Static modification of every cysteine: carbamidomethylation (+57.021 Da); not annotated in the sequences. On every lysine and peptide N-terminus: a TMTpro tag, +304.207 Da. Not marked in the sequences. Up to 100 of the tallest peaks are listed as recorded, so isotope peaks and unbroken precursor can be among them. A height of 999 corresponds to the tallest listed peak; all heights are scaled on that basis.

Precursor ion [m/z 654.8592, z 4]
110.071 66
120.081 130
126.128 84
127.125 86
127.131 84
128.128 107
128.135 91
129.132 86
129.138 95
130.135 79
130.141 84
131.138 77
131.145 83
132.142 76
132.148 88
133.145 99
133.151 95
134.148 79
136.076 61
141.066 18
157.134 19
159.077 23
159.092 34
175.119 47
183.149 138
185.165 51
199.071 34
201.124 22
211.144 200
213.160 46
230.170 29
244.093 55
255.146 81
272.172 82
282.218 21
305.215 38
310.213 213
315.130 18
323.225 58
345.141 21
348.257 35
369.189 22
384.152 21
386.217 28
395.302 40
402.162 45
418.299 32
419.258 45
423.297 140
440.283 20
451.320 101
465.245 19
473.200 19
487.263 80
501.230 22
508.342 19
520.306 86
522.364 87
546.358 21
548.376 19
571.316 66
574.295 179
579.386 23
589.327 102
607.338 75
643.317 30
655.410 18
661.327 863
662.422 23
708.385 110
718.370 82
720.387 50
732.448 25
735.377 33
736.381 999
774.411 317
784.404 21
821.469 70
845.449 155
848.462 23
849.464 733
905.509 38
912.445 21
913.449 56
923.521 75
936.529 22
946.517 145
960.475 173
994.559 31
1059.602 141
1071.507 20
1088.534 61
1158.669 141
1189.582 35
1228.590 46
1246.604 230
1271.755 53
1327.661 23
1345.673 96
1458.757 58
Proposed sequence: NTSEIPLVLVGTQDAISSTNPR
P(correct): 99%
Modifications: only the fixed ones; Calculated monoisotopic mass: 2615.4091 Da; Mass error: -0.5 ppm; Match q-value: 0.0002; Precursor neutral mass: 2615.408 Da; Order taken from the database: none
Interpreted peaks:
  736.381 b4
  661.327 y6
  849.464 b5
  774.411 y7
  1246.604 y12
  310.213 int. PLV
  211.144 int. IP
  574.295 y5
  960.475 y9
  845.449 y8
  946.517 b6
  1059.602 b7
  1158.669 b8
  423.297 int. IPLV
  183.149 int. IP-28
  708.385 a4
  128.128 reporter
  589.327 b3-18
  133.145 reporter
  1345.673 y13
  129.138 reporter
  133.151 reporter
  128.135 reporter
  132.148 reporter
  522.364 int. PLVLV
  127.125 reporter
  520.306 b2
  129.132 reporter
  126.128 reporter
  127.131 reporter
  130.141 reporter
  131.145 reporter
  272.172 y2
  718.370 b4-18
  255.146 y2-17
  487.263 y4
  130.135 reporter
  134.148 reporter
  131.138 reporter
  132.142 reporter
  607.338 b3
  821.469 a5
  1088.534 y10
  1458.757 y14
  244.093 int. QD
  1271.755 b9
  185.165 int. LV-28
  175.119 y1
  213.160 int. LV
  1228.590 y12-18
  402.162 int. GTQD
  419.258 b1
  305.215 intact tag
  1189.582 y11
  643.317 y6-18
  386.217 y3
  579.386 int. PLVLVG
  1327.661 y13-18
  159.077 int. GT
  201.124 int. IS
  369.189 y3-17
  345.141 int. TQD
  1071.507 y10-17
  141.066 int. GT-18
  315.130 int. QDA

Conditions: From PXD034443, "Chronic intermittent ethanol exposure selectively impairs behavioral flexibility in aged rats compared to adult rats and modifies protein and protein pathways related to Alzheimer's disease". The sample originates from Rattus norvegicus. The sample: material: hippocampus; time: young adult (8 weeks old at start); tmt mix: ethanol gavage and water gavage rats; fraction: 3. The peptides result from digestion with trypsin. Instrument for these spectra: Q Exactive HF.